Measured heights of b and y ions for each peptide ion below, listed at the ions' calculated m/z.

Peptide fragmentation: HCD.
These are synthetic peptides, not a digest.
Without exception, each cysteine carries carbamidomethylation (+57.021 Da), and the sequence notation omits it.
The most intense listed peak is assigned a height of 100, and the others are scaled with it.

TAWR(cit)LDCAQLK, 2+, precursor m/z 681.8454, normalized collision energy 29
• (147.113 11) "y1"
• (173.092 14) "b2"
• (260.197 10) "y2"
• (359.171 15) "b3"
• (388.255 6) "y3"
• (459.293 6) "y4"
• (516.257 4) "b4"
• (595.803 23) "y9 2+"
• (619.323 19) "y5"
• (734.350 52) "y6"
• (847.434 100) "y7"
• (1004.519 14) "y8"
• (1190.599 6) "y9"

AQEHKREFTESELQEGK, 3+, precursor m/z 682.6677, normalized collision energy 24
• (147.113 6) "y1"
• (200.103 12) "b2"
• (204.134 58) "y2"
• (329.146 9) "b3"
• (333.177 9) "y3"
• (466.204 12) "b4"
• (513.759 9) "b8 2+"
• (564.283 32) "b9 2+"
• (628.805 44) "b10 2+"
• (672.321 11) "b11 2+"
• (726.852 22) "y12 2+"
• (736.842 33) "b12 2+"
• (790.394 11) "y7"
• (790.899 13) "y13 2+"
• (793.384 28) "b13 2+"
• (857.413 36) "b14 2+"
• (859.429 44) "y14 2+"
• (919.437 7) "y8"
• (921.935 100) "b15 2+"
• (923.950 36) "y15 2+"
• (950.445 21) "b16 2+"
• (1020.484 11) "y9"

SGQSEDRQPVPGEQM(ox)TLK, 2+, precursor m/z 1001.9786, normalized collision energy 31
• (147.113 4) "y1"
• (260.197 5) "y2"
• (273.119 2) "b3"
• (361.245 7) "y3"
• (508.280 4) "y4"
• (604.221 3) "b6"
• (636.339 5) "y5"
• (700.372 11) "y12 2+"
• (748.342 1) "b14 2+"
• (757.885 5) "y13 2+"
• (760.322 6) "b7"
• (822.403 4) "y7"
• (865.923 1) "y15 2+"
• (872.384 3) "b16 2+"
• (888.381 14) "b8"
• (919.455 46) "y8"
• (928.926 3) "b17 2+"
• (929.952 1) "y16 2+"
• (985.433 3) "b9"
• (1084.502 100) "b10"
• (1115.577 6) "y10"
• (1238.576 1) "b12"
• (1367.619 9) "b13"
• (1495.677 5) "b14"
• (1642.713 2) "b15"